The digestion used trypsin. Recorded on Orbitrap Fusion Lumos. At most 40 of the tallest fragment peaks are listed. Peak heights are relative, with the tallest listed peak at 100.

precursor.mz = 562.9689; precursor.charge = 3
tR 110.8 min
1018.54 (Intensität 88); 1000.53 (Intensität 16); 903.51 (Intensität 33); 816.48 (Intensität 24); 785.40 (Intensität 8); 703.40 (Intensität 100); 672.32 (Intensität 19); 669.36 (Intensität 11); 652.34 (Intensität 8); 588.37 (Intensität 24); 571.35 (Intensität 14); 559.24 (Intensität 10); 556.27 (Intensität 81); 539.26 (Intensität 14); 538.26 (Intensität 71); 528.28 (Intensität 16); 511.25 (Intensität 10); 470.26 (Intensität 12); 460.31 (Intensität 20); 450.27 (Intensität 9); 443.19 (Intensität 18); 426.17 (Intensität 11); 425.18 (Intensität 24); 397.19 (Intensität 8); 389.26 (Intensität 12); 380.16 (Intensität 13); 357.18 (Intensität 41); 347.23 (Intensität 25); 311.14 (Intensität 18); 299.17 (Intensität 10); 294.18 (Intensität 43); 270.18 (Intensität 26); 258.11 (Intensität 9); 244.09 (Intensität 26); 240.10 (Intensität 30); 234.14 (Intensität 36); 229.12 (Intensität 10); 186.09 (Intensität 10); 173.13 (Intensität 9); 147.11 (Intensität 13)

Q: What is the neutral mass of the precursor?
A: Applying (m/z − 1.00728) × 3 yields 1685.885 Da.

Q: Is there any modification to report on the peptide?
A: No modification to report.

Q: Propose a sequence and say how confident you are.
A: {"EQANLIDSLDQLISK": "99%"}

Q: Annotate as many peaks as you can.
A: 147.11 [y1], 234.14 [y2], 347.23 [y3], 460.31 [y4], 588.37 [y5], 703.40 [y6], 816.48 [y7], 903.51 [y8], 1018.54 [y9], 258.11 [b2], 443.19 [b4], 556.27 [b5], 669.36 [b6], 571.35 [y5-NH3], 1000.53 [y9-H2O], 240.10 [b2-H2O], 311.14 [b3-H2O], 425.18 [b4-H2O], 538.26 [b5-H2O], 528.28 [a5], 186.09 [int. AN], 229.12 [int. ID], 244.09 [int. DQ], 299.17 [int. ANL], 357.18 [int. LDQ], 470.26 [int. LDQL]

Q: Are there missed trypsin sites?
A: Zero.